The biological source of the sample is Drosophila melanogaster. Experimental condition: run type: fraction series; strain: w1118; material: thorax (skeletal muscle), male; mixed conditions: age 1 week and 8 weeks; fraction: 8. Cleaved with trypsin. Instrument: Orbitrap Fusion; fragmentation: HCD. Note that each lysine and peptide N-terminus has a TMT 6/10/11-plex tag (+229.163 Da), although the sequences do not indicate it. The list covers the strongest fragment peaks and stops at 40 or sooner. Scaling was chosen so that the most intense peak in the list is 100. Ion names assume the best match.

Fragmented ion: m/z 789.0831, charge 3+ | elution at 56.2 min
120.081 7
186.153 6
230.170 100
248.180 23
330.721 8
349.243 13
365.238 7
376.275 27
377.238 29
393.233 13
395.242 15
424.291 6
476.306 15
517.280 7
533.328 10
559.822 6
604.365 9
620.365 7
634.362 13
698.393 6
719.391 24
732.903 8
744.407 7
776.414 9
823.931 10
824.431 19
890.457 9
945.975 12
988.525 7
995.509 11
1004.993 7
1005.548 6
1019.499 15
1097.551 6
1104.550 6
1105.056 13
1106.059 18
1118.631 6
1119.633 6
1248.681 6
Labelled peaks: 376.275 y1+ +K, 330.721 y3++ +QR, 395.242 y4++ +E, 1005.548 y6+ +TD, 1118.631 y7+ +L, 559.822 y7++, 823.931 y12++, 377.238 b1+ +F, 476.306 b2+ +V, 533.328 b3+ +G, 604.365 b4+ +A, 719.391 b5+ +D, 776.414 b6+ +G, 890.457 b7+ +N, 1019.499 b8+ +E, 988.525 y6-NH3+, 349.243 a1+, 120.081 Imm-F, 230.170 tag ion, 824.431 y12++ isotope, 1119.633 y7+ isotope
Peptide call: FVGADGNEVELTDEQRK
P(correct): 0.99
Modifications: only the fixed ones
Elemental formula: C96[13C]8H167N25[15N]2O35
Precursor mass error: -2.2 ppm
Matched intensity: 66%
Bond coverage: 13 of 16
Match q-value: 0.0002
Protein match: Centrosome-associated zinc finger protein Cp190 (Cp190, Q24478)
Protein positions: 669-685
Stretches of unproven order: V9-E10, T12-D13, Q15-R16